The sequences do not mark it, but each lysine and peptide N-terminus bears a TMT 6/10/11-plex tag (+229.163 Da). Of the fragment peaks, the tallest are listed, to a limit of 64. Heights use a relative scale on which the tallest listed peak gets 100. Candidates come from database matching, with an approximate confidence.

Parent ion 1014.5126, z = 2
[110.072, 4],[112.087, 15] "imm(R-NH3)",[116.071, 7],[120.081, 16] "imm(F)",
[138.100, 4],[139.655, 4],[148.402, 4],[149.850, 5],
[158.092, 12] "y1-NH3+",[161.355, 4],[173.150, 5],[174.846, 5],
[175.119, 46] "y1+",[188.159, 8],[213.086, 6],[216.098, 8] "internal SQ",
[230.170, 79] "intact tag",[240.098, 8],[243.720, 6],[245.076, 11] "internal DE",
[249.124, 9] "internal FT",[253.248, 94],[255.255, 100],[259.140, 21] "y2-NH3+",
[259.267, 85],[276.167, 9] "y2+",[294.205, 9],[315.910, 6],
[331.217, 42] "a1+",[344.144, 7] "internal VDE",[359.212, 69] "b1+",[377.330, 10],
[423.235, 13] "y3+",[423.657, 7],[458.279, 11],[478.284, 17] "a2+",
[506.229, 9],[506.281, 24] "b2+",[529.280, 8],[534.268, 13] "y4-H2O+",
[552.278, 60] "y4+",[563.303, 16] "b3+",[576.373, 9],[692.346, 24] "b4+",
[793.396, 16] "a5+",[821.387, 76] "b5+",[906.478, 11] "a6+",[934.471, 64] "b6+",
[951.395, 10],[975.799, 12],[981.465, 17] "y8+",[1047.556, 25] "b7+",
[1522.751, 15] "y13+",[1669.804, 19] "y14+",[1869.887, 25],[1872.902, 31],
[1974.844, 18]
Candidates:
  EFGEELLSQVDEFTR, 99%
Precursor error: +2.8 ppm | Bond coverage: 11 of 14 | Source protein: glutathione transferase (KIW84_061882, A0A9D4W5S9) | Position in protein: 117-131 | Taxon: Pisum sativum | Measured neutral mass: 2027.011 Da

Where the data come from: The sample is from Lathyrus oleraceus subsp. oleraceus. The sample: material: seed protein isolate. Proteolysis: trypsin. Acquisition was done on Q Exactive.